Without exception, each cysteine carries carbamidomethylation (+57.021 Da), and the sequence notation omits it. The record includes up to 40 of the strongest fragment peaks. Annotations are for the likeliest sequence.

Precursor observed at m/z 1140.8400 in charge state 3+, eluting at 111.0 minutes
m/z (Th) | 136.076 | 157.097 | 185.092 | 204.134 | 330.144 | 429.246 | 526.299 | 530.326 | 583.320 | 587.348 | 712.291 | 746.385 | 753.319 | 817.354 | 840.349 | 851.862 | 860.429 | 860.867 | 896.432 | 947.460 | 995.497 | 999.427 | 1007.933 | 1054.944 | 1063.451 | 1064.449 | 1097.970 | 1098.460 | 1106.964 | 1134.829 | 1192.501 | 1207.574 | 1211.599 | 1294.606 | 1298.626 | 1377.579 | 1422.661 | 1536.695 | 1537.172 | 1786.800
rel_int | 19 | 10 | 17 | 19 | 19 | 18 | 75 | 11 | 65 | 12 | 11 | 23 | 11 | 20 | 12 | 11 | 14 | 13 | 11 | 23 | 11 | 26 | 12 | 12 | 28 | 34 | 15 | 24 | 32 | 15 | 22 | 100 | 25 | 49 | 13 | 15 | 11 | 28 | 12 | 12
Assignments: 204.134 (y2), 429.246 (y4), 526.299 (y5), 583.320 (y6), 746.385 (y7), 860.429 (y8), 947.460 (y9), 1207.574 (y11), 1294.606 (y12), 1422.661 (y13), 1536.695 (y14), 1786.800 (y16), 185.092 (b2), 712.291 (b7), 840.349 (b8), 1064.449 (b10), 1192.501 (b11), 1377.579 (b13), 753.319 (b14++), 817.354 (b15++), 860.867 (b16++), 999.427 (b18++), 1063.451 (b19++), 1106.964 (b20++), 330.144 (b3-H2O), 851.862 (b16-H2O++), 1054.944 (b19-NH3++), 1097.970 (b20-H2O++), 1098.460 (b20-NH3++), 157.097 (a2), 1134.829 (prec-NH3+++), 136.076 (imm Y)
Peptide call: PSYGSGYQSHQGQQQSYNQSPYSNYGPPQGK isolated at M+1 (confidence 90%)
Mods: none
Formula: C148H207N43O52
Calculated monoisotopic mass: 3418.4875 Da
Explained intensity: 88%
Bonds covered: 20 of 30
Protein match: Interleukin enhancer-binding factor 3 (ILF3, Q12906)
Position in protein: 743-773
Observed mass: 3419.498 Da (M+1 peak)
Stretches of unproven order: P1-S2, Y3-Y7, S9-H10, G12-Q13, P21-Y22, P28-Q29, G30-K31

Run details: The sample derives from Homo sapiens. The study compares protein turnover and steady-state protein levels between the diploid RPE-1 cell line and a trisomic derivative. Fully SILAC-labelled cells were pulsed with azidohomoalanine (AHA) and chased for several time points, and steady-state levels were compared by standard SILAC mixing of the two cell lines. The sample: strain: RPE-1; material: cells; time: 32 h chase. The digesting enzyme was trypsin. Peptide fragmentation: HCD.